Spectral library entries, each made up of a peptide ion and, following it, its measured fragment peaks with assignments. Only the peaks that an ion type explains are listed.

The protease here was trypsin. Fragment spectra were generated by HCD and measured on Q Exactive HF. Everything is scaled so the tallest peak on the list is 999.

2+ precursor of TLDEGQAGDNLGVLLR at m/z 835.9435
175.119/230 = y1
186.088/82 = internal GQ
187.145/794 = a2
215.140/300 = b2
217.083/88 = internal DE-28
229.119/52 = internal LD
245.077/285 = internal DE
288.204/142 = y2
297.120/102 = internal EGQ-18
302.099/106 = internal DEG
312.156/52 = b3-18
315.131/49 = internal EGQ
330.167/310 = b3
401.288/333 = y3
430.158/76 = internal DEGQ
459.209/68 = b4
498.221/61 = b5-18
500.357/67 = y4
557.378/347 = y5
626.281/42 = b6-18
670.462/132 = y6
697.316/39 = b7-18
715.325/50 = b7
784.506/415 = y7
899.533/156 = y8
956.554/999 = y9
1027.591/964 = y10
1138.627/91 = y11-17
1155.651/167 = y11
1195.646/69 = y12-17
1212.672/526 = y12
1323.705/40 = y13-18
1341.717/159 = y13
1439.713/45 = y14-17
1456.742/317 = y14
Est. probability: 99%

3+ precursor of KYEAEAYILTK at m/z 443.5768
102.056/244 = E immonium
129.103/426 = y1-18
130.087/171 = y1-17
136.076/999 = Y immonium
147.113/388 = y1
173.093/63 = internal EA-28
187.145/317 = internal LT-28
197.129/62 = internal LT-18
199.181/169 = internal IL-28
201.088/82 = internal EA
207.113/82 = internal AY-28
215.140/157 = internal LT
227.176/102 = internal IL
230.151/86 = y2-18
235.108/75 = internal AY
248.161/415 = y2
249.160/156 = internal YI-28
277.155/77 = internal YI
361.245/343 = y3
403.198/59 = b3-18
421.209/64 = b3
474.330/224 = y4
492.247/155 = b4
621.289/128 = b5
637.393/137 = y5
692.326/128 = b6
708.430/70 = y6
Est. probability: 99%

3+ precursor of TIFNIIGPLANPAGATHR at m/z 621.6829
155.082/142 = internal GP
175.120/359 = y1
183.150/312 = internal PL-28
187.145/999 = a2
197.129/162 = b2-18
199.181/239 = internal II-28
200.140/134 = internal NI-28
211.145/185 = internal PL
215.140/455 = b2
227.176/148 = internal II
228.135/201 = internal NI
262.119/511 = internal FN
268.166/166 = internal IGP
375.204/158 = internal IFN
541.286/290 = y5
581.312/161 = y12^2+
612.322/140 = y6
709.376/974 = y7
823.419/400 = y8
894.456/264 = y9
1104.593/138 = y11
1161.614/310 = y12
Est. probability: 99%

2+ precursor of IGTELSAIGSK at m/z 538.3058
84.045/68 = E-18 immonium
84.082/117 = K-17 immonium
86.097/999 = L/I immonium
102.056/66 = E immonium
129.103/250 = y1-18
130.087/66 = y1-17
143.118/75 = a2
147.113/140 = y1
159.077/54 = internal GT
171.113/140 = b2
173.129/50 = internal LS-28
201.124/362 = internal LS
231.098/67 = internal TE
291.167/137 = y3
404.251/68 = y4
472.757/104 = y10-18^2+
562.321/161 = y6
675.405/150 = y7
804.447/69 = y8
962.519/116 = y10
Est. probability: 99%

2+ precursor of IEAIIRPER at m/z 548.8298
84.045/76 = E-18 immonium
86.097/999 = L/I immonium
102.056/78 = E immonium
112.087/78 = R-17 immonium
157.134/82 = internal AI-28
175.119/518 = y1
185.129/51 = internal AI
215.140/231 = a2
243.134/249 = b2
314.171/206 = b3
401.215/107 = y3
427.765/450 = y7^2+
492.287/83 = y8^2+
540.288/53 = y4-17
653.375/113 = y5-17
766.458/49 = y6-17
837.497/134 = y7-17
922.538/79 = b8
966.539/56 = y8-17
Est. probability: 98%

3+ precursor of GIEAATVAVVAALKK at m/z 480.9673
102.056/55 = E immonium
129.103/182 = y1-18
130.087/41 = y1-17
143.118/999 = a2
147.113/68 = y1
155.082/56 = internal AT-18
171.113/244 = b2
173.093/106 = internal AT
173.129/93 = internal TV-28
183.077/41 = internal EA-18
201.088/75 = internal EA
201.124/66 = internal TV
242.151/43 = internal VAA
275.209/61 = y2
459.330/48 = y4
530.368/100 = y5
629.436/147 = y6
728.505/131 = y7
799.542/297 = y8
898.611/87 = y9
999.659/58 = y10
Est. probability: 99%